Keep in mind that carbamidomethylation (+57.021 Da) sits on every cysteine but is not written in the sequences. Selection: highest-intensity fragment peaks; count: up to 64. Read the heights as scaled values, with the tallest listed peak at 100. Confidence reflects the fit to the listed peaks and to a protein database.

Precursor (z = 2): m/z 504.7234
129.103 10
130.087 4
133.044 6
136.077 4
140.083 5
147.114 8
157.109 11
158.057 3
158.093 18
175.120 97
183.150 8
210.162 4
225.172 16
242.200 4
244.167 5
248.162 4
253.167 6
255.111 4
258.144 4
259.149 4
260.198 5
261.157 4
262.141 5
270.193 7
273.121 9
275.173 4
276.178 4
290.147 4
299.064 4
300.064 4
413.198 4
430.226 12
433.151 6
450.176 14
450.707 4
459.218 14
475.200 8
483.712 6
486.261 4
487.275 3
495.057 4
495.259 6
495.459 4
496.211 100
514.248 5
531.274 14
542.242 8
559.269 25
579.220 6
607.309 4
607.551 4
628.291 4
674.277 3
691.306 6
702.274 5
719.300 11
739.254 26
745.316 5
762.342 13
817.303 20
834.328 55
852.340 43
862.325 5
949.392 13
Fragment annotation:
m/z 175.120: y1
m/z 290.147: y2
m/z 450.176: y3
m/z 579.220: y4
m/z 739.254: y5
m/z 852.340: y6
m/z 270.193: b2
m/z 430.226: b3
m/z 559.269: b4
m/z 719.300: b5
m/z 834.328: b6
m/z 157.109: y1-H2O
m/z 158.093: y1-NH3
m/z 273.121: y2-NH3
m/z 433.151: y3-NH3
m/z 253.167: b2-NH3
m/z 413.198: b3-NH3
m/z 542.242: b4-NH3
m/z 702.274: b5-NH3
m/z 817.303: b6-NH3
m/z 242.200: a2
m/z 531.274: a4
m/z 691.306: a5
m/z 496.211: precursor-NH3²⁺
m/z 133.044: immonium C(cam)
Top candidate: RLCECDR (99%)
PTMs: only the fixed ones
Chemical formula: C37H65N15O14S2
Mass error: +4.5 ppm
Share of listed intensity explained: 70%
Backbone bonds with an ion: 6 of 6
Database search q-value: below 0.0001
Protein match: Glyoxylate/hydroxypyruvate reductase A HPR2 (HPR2, Q9CA90)
Organism: Arabidopsis thaliana
Order not fixed by the main ion series: none

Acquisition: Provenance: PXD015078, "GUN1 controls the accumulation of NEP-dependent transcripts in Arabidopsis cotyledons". Origin (species): Arabidopsis thaliana. Peptides were produced with trypsin as the protease. Measurements were performed with Q Exactive as the instrument.